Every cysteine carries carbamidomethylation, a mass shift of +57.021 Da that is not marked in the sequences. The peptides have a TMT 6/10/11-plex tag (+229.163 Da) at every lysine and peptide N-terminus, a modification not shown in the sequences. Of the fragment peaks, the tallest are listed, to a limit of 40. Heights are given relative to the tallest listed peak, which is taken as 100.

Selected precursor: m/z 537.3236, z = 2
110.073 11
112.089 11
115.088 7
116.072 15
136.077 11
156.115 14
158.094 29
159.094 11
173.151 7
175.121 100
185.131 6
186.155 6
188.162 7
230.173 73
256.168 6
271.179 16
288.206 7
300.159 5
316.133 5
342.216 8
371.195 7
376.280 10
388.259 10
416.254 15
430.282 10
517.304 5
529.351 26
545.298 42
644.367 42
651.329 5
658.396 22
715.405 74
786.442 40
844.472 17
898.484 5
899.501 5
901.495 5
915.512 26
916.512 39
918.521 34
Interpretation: WEVAALR [99%]
Modifications: only the fixed ones
Calculated mass: 1072.6232 Da
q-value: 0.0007
Source protein: Cytochrome b-c1 complex subunit 2, mitochondrial (Uqcrc2, Q9DB77)
Neutral mass: 1072.633 Da
Stretches of unproven order: none
Peaks accounted for:
110.073 11 none
112.089 11 imm. R-NH3
115.088 7 none
116.072 15 none
136.077 11 none
156.115 14 none
158.094 29 y1-NH3
159.094 11 imm. W
173.151 7 none
175.121 100 y1
185.131 6 internal AL
186.155 6 none
188.162 7 none
230.173 73 whole tag
256.168 6 internal AAL
271.179 16 y2-NH3
288.206 7 y2
300.159 5 internal EVA
316.133 5 none
342.216 8 y3-NH3
371.195 7 internal EVAA
376.280 10 none
388.259 10 a1
416.254 15 b1
430.282 10 y4
517.304 5 a2
529.351 26 y5
545.298 42 b2
644.367 42 b3
651.329 5 none
658.396 22 y6
715.405 74 b4
786.442 40 b5
844.472 17 none
898.484 5 none
899.501 5 none
901.495 5 none
915.512 26 none
916.512 39 none
918.521 34 none

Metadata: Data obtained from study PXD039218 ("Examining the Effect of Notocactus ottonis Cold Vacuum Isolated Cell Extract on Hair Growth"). The sample: organism: Mus musculus; material: skin; treatment: vehicle (propylene glycol, ethanol, water); time: 1 week; fraction: 4. The protein sample was treated with trypsin for digestion. The measurements used Q Exactive as the mass spectrometer and HCD for fragmentation.